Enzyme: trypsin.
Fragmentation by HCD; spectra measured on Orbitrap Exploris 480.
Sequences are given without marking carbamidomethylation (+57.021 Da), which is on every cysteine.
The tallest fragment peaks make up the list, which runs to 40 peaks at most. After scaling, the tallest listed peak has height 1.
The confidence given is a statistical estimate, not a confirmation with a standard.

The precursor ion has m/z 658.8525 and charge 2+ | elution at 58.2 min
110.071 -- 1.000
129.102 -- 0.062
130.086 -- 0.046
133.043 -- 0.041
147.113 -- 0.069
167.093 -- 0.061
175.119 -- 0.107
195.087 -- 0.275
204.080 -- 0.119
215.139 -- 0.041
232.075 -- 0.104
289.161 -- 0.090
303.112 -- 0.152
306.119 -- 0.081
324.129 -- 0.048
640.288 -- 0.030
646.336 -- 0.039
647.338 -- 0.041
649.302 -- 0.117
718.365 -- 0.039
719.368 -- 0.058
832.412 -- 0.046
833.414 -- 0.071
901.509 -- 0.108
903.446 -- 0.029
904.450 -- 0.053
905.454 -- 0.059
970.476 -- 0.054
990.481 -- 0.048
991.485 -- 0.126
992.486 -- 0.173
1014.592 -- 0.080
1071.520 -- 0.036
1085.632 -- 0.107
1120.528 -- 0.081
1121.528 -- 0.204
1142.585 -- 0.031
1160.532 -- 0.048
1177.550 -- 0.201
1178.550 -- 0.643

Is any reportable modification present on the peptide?
No, there is none to report.

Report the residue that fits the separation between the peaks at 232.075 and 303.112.
Peak-to-peak difference 71.037; matches alanine (A), residue mass 71.037.

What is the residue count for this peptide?
The peptide has 12 residues.

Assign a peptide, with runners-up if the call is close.
CAALSVRPDTVK (99%)

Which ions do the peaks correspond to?
b3+ (303.112), a2+ (204.080), y8+ (901.509), y10+ (1085.632), b2+ (232.075), y9+ (1014.592), y1+ (147.113), y1-H2O+ (129.102), b9+ (970.476), y1-NH3+ (130.086), a1+ (133.043), b10+ (1071.520)

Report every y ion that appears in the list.
y1, y8, y9 and y10.